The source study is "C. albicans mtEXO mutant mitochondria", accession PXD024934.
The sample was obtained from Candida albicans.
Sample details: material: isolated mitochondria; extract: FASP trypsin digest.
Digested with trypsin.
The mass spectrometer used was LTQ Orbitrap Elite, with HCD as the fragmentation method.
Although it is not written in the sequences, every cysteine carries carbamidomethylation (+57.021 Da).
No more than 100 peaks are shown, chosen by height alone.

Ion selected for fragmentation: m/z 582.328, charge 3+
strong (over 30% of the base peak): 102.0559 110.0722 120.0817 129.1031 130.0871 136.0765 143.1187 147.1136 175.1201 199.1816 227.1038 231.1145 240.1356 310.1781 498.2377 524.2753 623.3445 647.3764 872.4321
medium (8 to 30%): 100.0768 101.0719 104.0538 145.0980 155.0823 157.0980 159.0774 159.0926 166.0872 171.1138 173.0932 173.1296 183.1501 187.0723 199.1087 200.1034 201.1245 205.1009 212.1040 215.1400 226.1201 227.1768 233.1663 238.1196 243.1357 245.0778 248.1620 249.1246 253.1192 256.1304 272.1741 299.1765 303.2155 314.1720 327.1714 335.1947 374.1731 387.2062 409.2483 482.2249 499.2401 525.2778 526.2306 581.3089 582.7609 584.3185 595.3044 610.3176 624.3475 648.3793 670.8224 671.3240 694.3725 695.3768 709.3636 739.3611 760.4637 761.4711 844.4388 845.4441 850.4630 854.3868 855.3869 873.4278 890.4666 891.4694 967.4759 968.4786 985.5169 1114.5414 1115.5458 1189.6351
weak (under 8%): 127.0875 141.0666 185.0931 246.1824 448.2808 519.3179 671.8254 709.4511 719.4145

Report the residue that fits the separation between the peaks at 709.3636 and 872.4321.
Observed difference: 163.0685. Matching residue: tyrosine (Y). Residue mass: 163.0633.

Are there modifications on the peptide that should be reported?
No reportable modification.

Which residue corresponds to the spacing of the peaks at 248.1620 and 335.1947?
The gap comes to 87.0327. The residue that fits is serine (S), residue mass 87.0320.

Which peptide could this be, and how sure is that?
{"GVVHSTAGYLLGAALSTK": "near certain"}

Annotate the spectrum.
ion	m/z
imm. H	110.0722
a2	129.1031
y1-NH3	130.0871
imm. Y	136.0765
y1	147.1136
b2	157.0980
GAA internal	200.1034
y2	248.1620
y3	335.1947
y4	448.2808
y5	519.3179
y7	647.3764
y7 isotope	648.3793
b8	709.3636
y8	760.4637
y8 isotope	761.4711
a9	844.4388
b9	872.4321
b9 isotope	873.4278
b10	985.5169
Apparently also in the isolation window: ATTMPEFIDECFKR, 3+, precursor 582.28. Ions: b2 173.0932, y1 175.1201, y2 303.2155, y4 610.3176, y5 739.3611, y6 854.3868, y7 967.4759, y8 1114.5414